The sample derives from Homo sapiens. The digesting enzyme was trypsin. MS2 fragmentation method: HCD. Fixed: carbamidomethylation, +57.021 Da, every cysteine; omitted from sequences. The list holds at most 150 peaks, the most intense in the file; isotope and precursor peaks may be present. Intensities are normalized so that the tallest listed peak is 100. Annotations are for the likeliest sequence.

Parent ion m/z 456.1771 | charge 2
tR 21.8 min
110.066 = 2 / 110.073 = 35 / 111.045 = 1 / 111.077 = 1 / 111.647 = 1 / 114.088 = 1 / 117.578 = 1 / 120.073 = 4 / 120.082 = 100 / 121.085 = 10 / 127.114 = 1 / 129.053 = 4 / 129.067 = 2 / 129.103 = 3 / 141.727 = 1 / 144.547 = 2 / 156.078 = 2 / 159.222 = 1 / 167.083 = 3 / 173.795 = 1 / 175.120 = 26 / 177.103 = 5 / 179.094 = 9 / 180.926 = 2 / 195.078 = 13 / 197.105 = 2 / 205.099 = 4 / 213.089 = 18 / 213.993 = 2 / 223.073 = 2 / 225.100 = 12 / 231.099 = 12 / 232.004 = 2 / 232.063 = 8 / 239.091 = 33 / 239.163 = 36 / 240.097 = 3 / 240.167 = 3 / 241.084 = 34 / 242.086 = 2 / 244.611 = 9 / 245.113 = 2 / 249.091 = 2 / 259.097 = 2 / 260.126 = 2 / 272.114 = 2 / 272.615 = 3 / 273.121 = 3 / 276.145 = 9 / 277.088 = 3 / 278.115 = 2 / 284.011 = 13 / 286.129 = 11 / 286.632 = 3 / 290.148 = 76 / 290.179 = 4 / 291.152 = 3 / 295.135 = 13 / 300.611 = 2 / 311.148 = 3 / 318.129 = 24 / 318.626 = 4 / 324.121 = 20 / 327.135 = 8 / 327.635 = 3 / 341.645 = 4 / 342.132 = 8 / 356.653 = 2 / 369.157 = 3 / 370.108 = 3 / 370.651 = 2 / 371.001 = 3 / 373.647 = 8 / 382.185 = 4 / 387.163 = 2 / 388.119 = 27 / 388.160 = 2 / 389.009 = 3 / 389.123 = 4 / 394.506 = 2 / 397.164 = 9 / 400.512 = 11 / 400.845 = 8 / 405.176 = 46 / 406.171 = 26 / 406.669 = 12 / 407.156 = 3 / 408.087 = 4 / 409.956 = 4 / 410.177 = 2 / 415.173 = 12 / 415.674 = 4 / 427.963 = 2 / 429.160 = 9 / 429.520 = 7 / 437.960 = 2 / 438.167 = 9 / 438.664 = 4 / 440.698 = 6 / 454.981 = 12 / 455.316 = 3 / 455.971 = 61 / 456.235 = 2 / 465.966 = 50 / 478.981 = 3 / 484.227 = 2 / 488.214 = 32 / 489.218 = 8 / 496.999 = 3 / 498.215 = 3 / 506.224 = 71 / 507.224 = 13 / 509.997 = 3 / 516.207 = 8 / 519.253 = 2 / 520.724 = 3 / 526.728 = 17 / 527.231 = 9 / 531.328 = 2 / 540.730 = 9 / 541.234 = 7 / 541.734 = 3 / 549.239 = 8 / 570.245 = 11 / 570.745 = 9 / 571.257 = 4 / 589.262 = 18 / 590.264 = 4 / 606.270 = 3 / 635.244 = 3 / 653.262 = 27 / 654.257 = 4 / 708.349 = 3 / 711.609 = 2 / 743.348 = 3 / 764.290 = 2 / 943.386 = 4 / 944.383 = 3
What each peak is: 175.120 (y1); 290.148 (y2); 405.176 (y3); 506.224 (y4); 653.262 (y5); 327.135 (y5^2+); 259.097 (b2); 273.121 (y2-17); 387.163 (y3-18); 488.214 (y4-18); 244.611 (y4-18^2+); 589.262 (y5-64); 295.135 (y5-64^2+); 318.129 (y5-18^2+); 764.290 (y6-18); 241.084 (b2-18); 342.132 (b3-64); 388.119 (b3-18); 231.099 (a2); 242.086 (b2-18 iso1); 245.113 (y4-18^2+ iso1); 291.152 (y2 iso1); 327.635 (y5^2+ iso1); 389.123 (b3-18 iso1); 489.218 (y4-18 iso1); 507.224 (y4 iso1); 590.264 (y5-64 iso1)
Best match: EEM[Oxidation]TDDR (prob. 99%)
Molecular formula: C33H54N10O18S; Theoretical neutral mass: 910.3338 Da; Explained intensity: 36%; Bond coverage: 5 of 6; Neutral mass: 910.340 Da; Residues whose order the peaks leave open: none